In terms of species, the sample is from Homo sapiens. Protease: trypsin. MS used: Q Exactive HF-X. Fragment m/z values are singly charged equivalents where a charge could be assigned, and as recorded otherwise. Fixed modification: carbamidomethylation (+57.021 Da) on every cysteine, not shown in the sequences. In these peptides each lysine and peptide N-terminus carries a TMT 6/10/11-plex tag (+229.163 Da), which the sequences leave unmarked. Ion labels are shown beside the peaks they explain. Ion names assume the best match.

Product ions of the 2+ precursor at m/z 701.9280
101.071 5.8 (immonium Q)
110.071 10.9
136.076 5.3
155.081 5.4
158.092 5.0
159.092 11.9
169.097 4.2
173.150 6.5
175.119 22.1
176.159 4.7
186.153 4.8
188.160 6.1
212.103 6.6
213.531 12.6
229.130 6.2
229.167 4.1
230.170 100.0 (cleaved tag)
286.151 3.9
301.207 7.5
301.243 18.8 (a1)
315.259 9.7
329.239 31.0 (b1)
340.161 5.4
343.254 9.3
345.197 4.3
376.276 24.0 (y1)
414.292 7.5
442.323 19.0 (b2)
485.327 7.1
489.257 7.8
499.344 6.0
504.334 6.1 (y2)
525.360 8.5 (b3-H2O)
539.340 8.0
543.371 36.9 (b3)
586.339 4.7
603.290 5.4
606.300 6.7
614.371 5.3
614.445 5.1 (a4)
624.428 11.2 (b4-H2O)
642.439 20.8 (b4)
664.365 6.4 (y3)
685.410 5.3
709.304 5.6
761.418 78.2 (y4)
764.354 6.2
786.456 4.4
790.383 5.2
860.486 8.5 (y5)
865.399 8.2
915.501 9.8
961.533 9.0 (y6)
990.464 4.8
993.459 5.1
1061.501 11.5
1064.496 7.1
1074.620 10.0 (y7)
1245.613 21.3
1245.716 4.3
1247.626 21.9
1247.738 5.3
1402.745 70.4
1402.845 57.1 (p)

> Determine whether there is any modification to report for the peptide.
No.

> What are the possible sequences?
VLTVPCQK [99%]

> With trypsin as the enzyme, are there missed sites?
Missed cleavages: none.

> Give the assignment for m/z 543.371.
The peak at m/z 543.371 is b3: the first 3 residues (VLT), charge 1+.

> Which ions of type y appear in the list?
y1, y2, y3, y4, y5, y6 and y7.